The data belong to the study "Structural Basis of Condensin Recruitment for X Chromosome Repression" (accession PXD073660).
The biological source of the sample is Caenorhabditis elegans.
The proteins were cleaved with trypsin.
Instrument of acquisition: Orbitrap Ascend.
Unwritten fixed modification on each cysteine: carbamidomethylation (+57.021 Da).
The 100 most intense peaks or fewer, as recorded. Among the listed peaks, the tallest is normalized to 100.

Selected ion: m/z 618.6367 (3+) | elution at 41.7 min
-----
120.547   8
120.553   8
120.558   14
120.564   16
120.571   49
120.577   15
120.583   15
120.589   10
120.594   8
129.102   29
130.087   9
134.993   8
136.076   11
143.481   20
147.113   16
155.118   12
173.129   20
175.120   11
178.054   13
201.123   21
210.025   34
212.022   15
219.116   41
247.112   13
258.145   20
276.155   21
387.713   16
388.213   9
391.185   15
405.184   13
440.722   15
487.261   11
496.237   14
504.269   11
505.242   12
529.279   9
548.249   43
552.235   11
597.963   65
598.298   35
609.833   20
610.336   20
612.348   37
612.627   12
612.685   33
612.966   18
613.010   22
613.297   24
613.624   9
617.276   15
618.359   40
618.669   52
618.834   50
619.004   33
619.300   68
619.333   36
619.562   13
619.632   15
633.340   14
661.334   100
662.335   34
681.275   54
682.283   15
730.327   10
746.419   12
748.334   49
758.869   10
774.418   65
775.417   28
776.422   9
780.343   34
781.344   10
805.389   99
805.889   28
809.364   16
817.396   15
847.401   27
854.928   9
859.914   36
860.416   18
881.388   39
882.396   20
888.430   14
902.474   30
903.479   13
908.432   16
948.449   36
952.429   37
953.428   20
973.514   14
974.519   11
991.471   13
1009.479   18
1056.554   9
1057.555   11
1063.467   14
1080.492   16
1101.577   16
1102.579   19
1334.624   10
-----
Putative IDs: {"REVM[Dioxidation]LLQATVEEM[Oxidation]EK": "probable"}
Monoisotopic mass: 1852.8911 Da; Bond coverage: 10 of 14; Source protein: Mitotic chromosome and X-chromosome-associated protein mix-1 (mix-1, Q09591); Protein positions: 832-846; Taxon: Caenorhabditis elegans; Measured neutral mass: 1852.888 Da
Fragment annotation: 147.113 y1, 276.155 y2, 552.235 y4, 681.275 y5, 780.343 y6, 881.388 y7, 952.429 y8, 1080.492 y9, 548.249 b4, 661.334 b5, 774.418 b6, 387.713 b6(2+), 902.474 b7, 973.514 b8, 487.261 b8(2+), 129.102 y1-18, 130.087 y1-17, 258.145 y2-18, 405.184 y3-18, 617.276 y5-64, 817.396 y7-64, 888.430 y8-64, 1063.467 y9-17, 1056.554 b9-18, 633.340 a5, 746.419 a6, 612.966 precursor-17(3+), 388.213 b6(2+) iso1, 613.297 precursor-17(3+) iso1, 662.335 b5 iso1, 682.283 y5 iso1, 775.417 b6 iso1, 776.422 b6 iso2, 781.344 y6 iso1, 882.396 y7 iso1, 903.479 b7 iso1, 953.428 y8 iso1, 974.519 b8 iso1, 1057.555 b9-18 iso1